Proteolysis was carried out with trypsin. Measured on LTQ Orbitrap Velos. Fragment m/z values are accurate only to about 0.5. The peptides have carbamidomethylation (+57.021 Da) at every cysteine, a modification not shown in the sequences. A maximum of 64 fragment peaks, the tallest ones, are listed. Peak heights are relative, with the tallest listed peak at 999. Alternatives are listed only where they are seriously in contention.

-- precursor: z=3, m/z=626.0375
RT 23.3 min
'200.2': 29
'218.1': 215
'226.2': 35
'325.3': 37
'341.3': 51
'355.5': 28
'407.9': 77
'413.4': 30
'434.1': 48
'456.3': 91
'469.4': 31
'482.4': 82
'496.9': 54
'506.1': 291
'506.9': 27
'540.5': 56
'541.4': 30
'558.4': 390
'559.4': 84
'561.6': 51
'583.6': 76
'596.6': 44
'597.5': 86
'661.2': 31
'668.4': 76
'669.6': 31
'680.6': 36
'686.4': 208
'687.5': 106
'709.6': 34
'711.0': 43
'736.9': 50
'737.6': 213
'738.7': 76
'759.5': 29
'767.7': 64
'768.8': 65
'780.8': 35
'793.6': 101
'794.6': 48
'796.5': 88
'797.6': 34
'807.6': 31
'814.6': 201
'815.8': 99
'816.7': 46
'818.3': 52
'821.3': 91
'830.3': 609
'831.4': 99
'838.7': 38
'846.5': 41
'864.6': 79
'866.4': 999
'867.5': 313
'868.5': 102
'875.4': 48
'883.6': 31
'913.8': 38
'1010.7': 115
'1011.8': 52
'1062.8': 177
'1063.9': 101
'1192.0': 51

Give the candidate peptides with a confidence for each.
VSIRPALEPVKKPQDAK, very high, 99%

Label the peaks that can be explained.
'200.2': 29 [y(2)-H2O]
'218.1': 215 [y(2)]
'226.2': 35 [unassigned]
'325.3': 37 [unassigned]
'341.3': 51 [unassigned]
'355.5': 28 [unassigned]
'407.9': 77 [y(7) 2+]
'413.4': 30 [unassigned]
'434.1': 48 [b(8) 2+]
'456.3': 91 [b(4)]
'469.4': 31 [unassigned]
'482.4': 82 [b(9) 2+]
'496.9': 54 [unassigned]
'506.1': 291 [y(9) 2+]
'506.9': 27 [unassigned]
'540.5': 56 [y(5)-H2O]
'541.4': 30 [unassigned]
'558.4': 390 [y(5)]
'559.4': 84 [y(5) M+1]
'561.6': 51 [unassigned]
'583.6': 76 [unassigned]
'596.6': 44 [unassigned]
'597.5': 86 [unassigned]
'661.2': 31 [unassigned]
'668.4': 76 [y(6)-H2O]
'669.6': 31 [y(6)-H2O M+1]
'680.6': 36 [unassigned]
'686.4': 208 [y(6)]
'687.5': 106 [y(6) M+1]
'709.6': 34 [unassigned]
'711.0': 43 [y(13) 2+]
'736.9': 50 [unassigned]
'737.6': 213 [b(7)]
'738.7': 76 [b(7) M+1]
'759.5': 29 [unassigned]
'767.7': 64 [unassigned]
'768.8': 65 [unassigned]
'780.8': 35 [unassigned]
'793.6': 101 [unassigned]
'794.6': 48 [unassigned]
'796.5': 88 [y(7)-H2O]
'797.6': 34 [unassigned]
'807.6': 31 [unassigned]
'814.6': 201 [y(7)]
'815.8': 99 [y(7) M+1]
'816.7': 46 [unassigned]
'818.3': 52 [unassigned]
'821.3': 91 [b(15)-H2O 2+]
'830.3': 609 [b(15) 2+]
'831.4': 99 [unassigned]
'838.7': 38 [unassigned]
'846.5': 41 [unassigned]
'864.6': 79 [unassigned]
'866.4': 999 [b(8)]
'867.5': 313 [b(8) M+1]
'868.5': 102 [unassigned]
'875.4': 48 [unassigned]
'883.6': 31 [unassigned]
'913.8': 38 [y(8)]
'1010.7': 115 [y(9)]
'1011.8': 52 [y(9) M+1]
'1062.8': 177 [b(10)]
'1063.9': 101 [b(10) M+1]
'1192.0': 51 [unassigned]

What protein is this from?
Complement C3 (JEQ12_016412, A0A836AC75), residues 1339 to 1355; the same sequence is also encoded elsewhere (other genes: 2).